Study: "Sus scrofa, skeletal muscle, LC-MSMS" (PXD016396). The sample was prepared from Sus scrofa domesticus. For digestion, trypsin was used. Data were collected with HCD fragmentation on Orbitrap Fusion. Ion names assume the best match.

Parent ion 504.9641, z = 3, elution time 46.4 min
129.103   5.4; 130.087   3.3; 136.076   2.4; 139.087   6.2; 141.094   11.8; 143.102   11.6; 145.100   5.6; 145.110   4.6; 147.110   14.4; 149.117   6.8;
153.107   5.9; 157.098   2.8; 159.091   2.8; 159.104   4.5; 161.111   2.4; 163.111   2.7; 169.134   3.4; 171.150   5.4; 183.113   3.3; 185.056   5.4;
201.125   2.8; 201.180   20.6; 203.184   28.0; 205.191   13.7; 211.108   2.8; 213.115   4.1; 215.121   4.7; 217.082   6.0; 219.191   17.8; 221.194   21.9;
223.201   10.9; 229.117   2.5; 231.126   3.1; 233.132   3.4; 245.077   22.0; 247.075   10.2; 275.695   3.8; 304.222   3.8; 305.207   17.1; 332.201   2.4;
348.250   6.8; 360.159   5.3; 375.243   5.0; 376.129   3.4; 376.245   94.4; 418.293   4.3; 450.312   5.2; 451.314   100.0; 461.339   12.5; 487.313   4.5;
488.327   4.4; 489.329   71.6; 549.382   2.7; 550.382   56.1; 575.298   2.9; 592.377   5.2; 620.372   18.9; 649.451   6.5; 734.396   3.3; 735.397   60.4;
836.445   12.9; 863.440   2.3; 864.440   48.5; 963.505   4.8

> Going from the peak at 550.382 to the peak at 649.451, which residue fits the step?
The match is valine (V): gap 99.069, residue mass 99.068.

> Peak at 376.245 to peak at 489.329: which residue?
Spacing 113.084 -> leucine or isoleucine (L/I), residue mass 113.084.

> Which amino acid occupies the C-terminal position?
K, that is, lysine.

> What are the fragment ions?
211.11	int(EV-18)
217.08	int(DE-28)
229.12	int(EV)
245.08	int(DE)
247.08	int(MD)
275.70	y2(2+)
348.25	a1
376.25	b1
451.31	y1
461.34	a2
489.33	b2
550.38	y2
592.38	a3
620.37	b3
649.45	y3
735.40	b4
836.45	a5
864.44	b5
963.51	b6

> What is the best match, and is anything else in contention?
(itraq8)-ALMDEVVK(itraq8) (prob. 0.99)

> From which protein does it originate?
Phosphoglycerate kinase 1 (PGK1, Q7SIB7), residues 354 to 361 (other genes whose proteins hold it: 4).

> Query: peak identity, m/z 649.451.
The peak at m/z 649.451 comes from y3, that is, the last 3 residues (VVK), charge 1+.

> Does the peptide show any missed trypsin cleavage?
None.